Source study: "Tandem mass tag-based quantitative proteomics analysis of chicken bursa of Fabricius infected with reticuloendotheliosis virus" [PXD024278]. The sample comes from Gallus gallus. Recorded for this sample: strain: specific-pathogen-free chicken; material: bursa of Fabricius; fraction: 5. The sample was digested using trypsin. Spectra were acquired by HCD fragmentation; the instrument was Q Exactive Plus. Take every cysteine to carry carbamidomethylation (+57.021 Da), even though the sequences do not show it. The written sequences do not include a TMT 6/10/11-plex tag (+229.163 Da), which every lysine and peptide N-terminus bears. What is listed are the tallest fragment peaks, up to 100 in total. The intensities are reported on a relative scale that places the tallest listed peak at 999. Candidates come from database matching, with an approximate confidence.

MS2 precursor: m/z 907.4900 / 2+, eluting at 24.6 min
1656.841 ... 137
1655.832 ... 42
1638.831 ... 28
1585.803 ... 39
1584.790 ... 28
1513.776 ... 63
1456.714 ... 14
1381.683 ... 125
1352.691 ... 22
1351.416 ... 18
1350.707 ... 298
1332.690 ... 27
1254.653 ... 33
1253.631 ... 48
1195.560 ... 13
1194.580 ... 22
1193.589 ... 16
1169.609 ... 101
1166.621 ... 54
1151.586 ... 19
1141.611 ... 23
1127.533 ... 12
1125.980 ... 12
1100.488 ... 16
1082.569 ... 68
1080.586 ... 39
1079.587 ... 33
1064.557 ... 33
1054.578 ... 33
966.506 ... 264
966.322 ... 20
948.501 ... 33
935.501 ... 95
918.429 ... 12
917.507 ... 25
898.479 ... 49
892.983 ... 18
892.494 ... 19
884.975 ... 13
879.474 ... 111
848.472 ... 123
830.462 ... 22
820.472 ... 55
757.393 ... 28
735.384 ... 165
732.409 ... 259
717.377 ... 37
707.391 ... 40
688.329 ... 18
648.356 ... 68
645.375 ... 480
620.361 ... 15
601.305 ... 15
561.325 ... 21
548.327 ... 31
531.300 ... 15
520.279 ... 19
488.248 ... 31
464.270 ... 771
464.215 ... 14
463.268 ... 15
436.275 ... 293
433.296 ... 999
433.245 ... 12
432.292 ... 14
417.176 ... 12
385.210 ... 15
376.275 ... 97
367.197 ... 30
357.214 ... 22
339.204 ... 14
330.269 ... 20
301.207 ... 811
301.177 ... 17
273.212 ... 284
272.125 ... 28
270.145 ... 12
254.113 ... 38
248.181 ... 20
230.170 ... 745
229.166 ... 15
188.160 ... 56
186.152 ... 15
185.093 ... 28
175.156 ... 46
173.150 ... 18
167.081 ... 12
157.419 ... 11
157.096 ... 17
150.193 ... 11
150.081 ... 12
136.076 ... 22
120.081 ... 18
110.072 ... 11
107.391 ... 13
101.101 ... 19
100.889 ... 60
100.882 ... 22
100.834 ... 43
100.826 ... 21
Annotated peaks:
- y2, 433.296
- b1, 301.207
- b2, 464.270
- whole tag, 230.170
- y4, 645.375
- y11, 1350.707
- a2, 436.275
- a1, 273.212
- y7, 966.506
- y5, 732.409
- b5, 735.384
- b11, 1381.683
- b6, 848.472
- y6, 879.474
- b9, 1169.609
- y1, 376.275
- b7, 935.501
- b8, 1082.569
- b4, 648.356
- y12, 1513.776
- a6, 820.472
- y9, 1166.621
- p-18^2, 898.479
- a5, 707.391
- y8 13C, 1080.586
- internal PSS-18, 254.113
- b5-18, 717.377
- a8, 1054.578
- y8, 1079.587
- b8-18, 1064.557
- y7-18, 948.501
- y3, 548.327
- y12^2, 757.393
- internal PS, 185.093
- internal PSS, 272.125
- y11-18, 1332.690
- a9, 1141.611
- imm(Y), 136.076
- b6-18, 830.462
- b3, 561.325
- b9-18, 1151.586
- imm(F), 120.081
- internal PS-28, 157.096
- y3-17, 531.300
- a4, 620.361
- internal PSSI, 385.210
- internal PS-18, 167.081
Best candidate: AYPSSISFSPDGK [almost certain]
Formula: C77[13C]8H130N16[15N]2O25
Calculated mass: 1812.9664 Da
Precursor mass error: -0.5 ppm
Share of listed intensity explained: 85%
Bonds covered: 12 of 12
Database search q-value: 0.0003
Protein match: peptidylprolyl isomerase (PPWD1, F1NAJ2)
Protein positions: 260-272
Protein's organism: Gallus gallus
Order not shown by the fragments: none